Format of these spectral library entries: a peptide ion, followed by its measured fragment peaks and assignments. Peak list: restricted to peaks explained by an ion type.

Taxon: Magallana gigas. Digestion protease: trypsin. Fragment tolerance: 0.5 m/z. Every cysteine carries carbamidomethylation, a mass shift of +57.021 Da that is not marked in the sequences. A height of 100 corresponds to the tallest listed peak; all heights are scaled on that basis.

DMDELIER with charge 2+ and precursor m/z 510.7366
175.2 6 y1
219.1 21 a2
247.2 19 b2
304.3 23 y2
362.2 12 b3
417.3 35 y3
418.4 5 y3 iso1
491.2 16 b4
501.9 36 precursor-18^2
530.4 28 y4
531.3 5 y4 iso1
576.3 5 a5
586.4 9 b5-18
604.4 37 b5
605.2 7 b5 iso1
659.5 19 y5
660.5 6 y5 iso1
699.5 5 b6-18
717.4 18 b6
718.4 3 b6 iso1
756.5 5 y6-18
774.5 100 y6
775.5 21 y6 iso1
846.4 9 b7
ID confidence: 99%

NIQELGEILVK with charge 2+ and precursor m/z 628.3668
200.2 18 a2
228.2 17 b2
356.3 15 b3
472.5 20 y4
485.4 26 b4
514.8 46 y9^2
571.4 15 y10^2
581.4 15 b5-17
598.4 48 b5
601.4 16 y5
619.3 49 precursor-18^2
658.5 81 y6
659.5 31 y6 iso1
771.7 52 y7
772.6 16 y7 iso1
784.6 15 b7
897.5 16 b8
900.6 55 y8
901.7 23 y8 iso1
1010.6 42 b9
1028.6 100 y9
1029.6 51 y9 iso1
1109.7 32 b10
1110.7 20 b10 iso1
ID confidence: 99%

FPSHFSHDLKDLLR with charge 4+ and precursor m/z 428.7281
379.5 64 y6^2
469.2 7 b4
478.4 58 b8^2
490.2 26 y12^3
505.5 2 y8^2
516.6 18 y13-18^3 or y4
522.5 100 y13^3
534.9 5 b9^2
548.9 4 y9^2
622.5 4 y10^2
ID confidence: 99%